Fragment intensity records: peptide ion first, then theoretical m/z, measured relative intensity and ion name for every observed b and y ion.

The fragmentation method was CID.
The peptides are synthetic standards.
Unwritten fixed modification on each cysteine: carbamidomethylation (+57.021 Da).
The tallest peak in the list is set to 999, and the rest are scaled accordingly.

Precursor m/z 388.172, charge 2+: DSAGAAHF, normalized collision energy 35
166.086 160 y1
203.066 340 b2
274.103 120 b3
287.143 70 y6++
303.145 70 y2
305.633 80 b7++
330.659 110 y7++
331.125 90 b4
374.182 400 y3
402.162 150 b5
445.219 160 y4
473.199 30 b6
502.241 999 y5
573.278 759 y6
610.258 80 b7

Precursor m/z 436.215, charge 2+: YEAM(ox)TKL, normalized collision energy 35
132.102 30 y1
260.197 20 y2
293.113 539 b2
361.245 170 y3
364.150 40 b3
370.668 90 b6++
508.280 60 y4
511.186 40 b4
579.317 999 y5
612.233 40 b5
708.360 100 y6
740.328 160 b6

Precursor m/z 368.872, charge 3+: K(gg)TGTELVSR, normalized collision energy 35
175.119 120 y1
181.113 140 y3++
237.655 430 y4++
251.635 30 b4++
262.151 649 y2
302.177 90 y5++
316.156 240 b5++
344.193 70 b2
352.701 110 y6++
361.219 999 y3
372.698 30 b6++
381.211 30 y7++
401.214 40 b3
422.232 589 b7++
431.735 20 y8++
465.748 260 b8++
474.303 390 y4
502.262 150 b4
603.346 20 y5
631.305 400 b5
744.389 150 b6

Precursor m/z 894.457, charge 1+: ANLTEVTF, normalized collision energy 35
366.202 10 y3
400.219 50 b4
495.245 60 y4
529.262 190 b5
596.293 40 y5
628.330 899 b6
709.377 60 y6
729.378 999 b7
823.420 10 y7

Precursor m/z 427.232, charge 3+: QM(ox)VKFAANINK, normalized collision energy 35
244.645 111 y4++
261.156 111 y2
280.164 111 y5++
361.189 111 b6++
374.240 222 y3
389.216 333 y7++
453.729 777 b8++
488.283 777 y4
503.265 999 b4
510.271 222 b9++
559.320 999 y5
567.292 222 b10++
576.316 111 y10++
630.357 111 y6

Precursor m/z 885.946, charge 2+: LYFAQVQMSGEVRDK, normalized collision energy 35
277.155 10 b2
418.241 20 y3
424.223 20 b3
495.260 20 b4
517.309 60 y4
574.790 999 y10++
623.319 40 b5
638.819 20 y11++
646.352 10 y5
674.338 80 y12++
703.373 70 y6
722.387 40 b6
747.872 180 y13++
755.380 20 b13++
790.405 120 y7
812.893 40 b14++
829.404 50 y14++
850.446 50 b7
921.446 110 y8
981.486 20 b8
1049.504 170 y9
1068.518 10 b9
1148.573 130 y10
1254.582 20 b11
1276.631 60 y11
1347.669 30 y12
1494.737 20 y13
1509.752 20 b13
1624.779 20 b14

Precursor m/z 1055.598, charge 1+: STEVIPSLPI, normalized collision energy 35
417.198 20 b4
526.324 280 y5
530.282 50 b5
639.408 30 y6
714.367 130 b7
827.451 999 b8

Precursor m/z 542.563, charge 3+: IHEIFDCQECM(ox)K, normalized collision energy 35
251.150 110 b2
292.114 50 y4++
294.148 100 y2
320.676 20 b5++
356.144 170 y5++
378.190 230 b6++
380.193 50 b3
436.159 659 y6++
454.179 739 y3
458.205 729 b7++
493.277 619 b4
522.234 679 b8++
567.207 130 y8++
583.221 999 y4
586.756 689 b9++
623.749 30 y9++
640.345 480 b5
666.771 140 b10++
688.270 70 y10++
711.280 569 y5
740.289 450 b11++
755.372 529 b6
756.799 140 y11++
871.311 70 y6
915.403 170 b7
986.338 40 y7
1043.462 60 b8

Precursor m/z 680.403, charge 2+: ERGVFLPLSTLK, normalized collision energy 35
260.197 50 y2
286.151 50 b2
343.172 20 b3
351.700 20 b6++
361.245 50 y3
386.252 40 y7++
400.227 220 b7++
442.241 90 b4
448.277 110 y4
456.769 140 b8++
459.787 20 y8++
500.285 30 b9++
509.321 20 y9++
537.832 20 y10++
550.809 20 b10++
561.361 30 y5
589.309 150 b5
607.351 100 b11++
615.882 999 y11++
658.413 769 y6
702.393 559 b6
771.497 90 y7
799.446 40 b7
912.530 280 b8
918.566 90 y8
999.562 110 b9
1017.634 30 y9
1074.656 160 y10
1100.610 240 b10
1213.694 280 b11
1230.757 10 y11

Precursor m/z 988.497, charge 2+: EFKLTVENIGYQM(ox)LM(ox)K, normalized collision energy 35
405.213 34 b3
407.232 34 y3
518.297 138 b4
554.268 103 y4
619.345 69 b5
682.326 207 y5
718.413 138 b6
785.385 69 b13++
786.394 34 y13++
841.927 69 b14++
845.390 172 y6
847.456 138 b7
850.442 276 y14++
902.411 999 y7
915.444 344 b15++
923.976 586 y15++
961.499 103 b8
1015.495 172 y8
1074.583 344 b9
1129.538 413 y9
1131.604 103 b10
1258.581 517 y10
1294.668 172 b11
1357.649 276 y11
1422.726 69 b12
1458.697 379 y12
1571.781 172 y13
1682.846 34 b14

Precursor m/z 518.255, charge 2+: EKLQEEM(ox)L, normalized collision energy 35
279.137 416 y2
371.229 83 b3
408.180 416 y3
452.708 999 b7++
499.287 416 b4
537.222 416 y4
628.330 166 b5
665.281 166 y5
757.373 166 b6
778.365 666 y6
904.408 250 b7

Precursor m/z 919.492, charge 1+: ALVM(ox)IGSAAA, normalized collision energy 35
431.232 30 b4
489.267 70 y6
544.316 90 b5
601.338 80 b6
636.302 100 y7
688.370 120 b7
735.371 50 y8
759.407 739 b8
830.444 999 b9
848.455 10 y9

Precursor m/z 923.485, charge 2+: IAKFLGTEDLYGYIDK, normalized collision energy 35
313.223 40 b3
375.224 80 y3
460.292 190 b4
488.261 50 b9++
538.287 70 y4
573.376 210 b5
595.309 200 y5
626.335 10 b11++
630.397 60 b6
654.845 20 b12++
693.843 40 y12++
731.445 100 b7
736.377 10 b13++
758.372 240 y6
767.377 40 y13++
792.919 40 b14++
831.425 569 y14++
850.432 80 b15++
860.488 150 b8
866.943 180 y15++
871.456 220 y7
975.515 160 b9
986.483 130 y8
1088.599 90 b10
1115.526 160 y9
1216.573 220 y10
1251.662 140 b11
1273.595 999 y11
1308.683 50 b12
1386.679 519 y12
1471.747 110 b13
1533.747 390 y13
1584.831 100 b14
1661.842 10 y14
1699.858 100 b15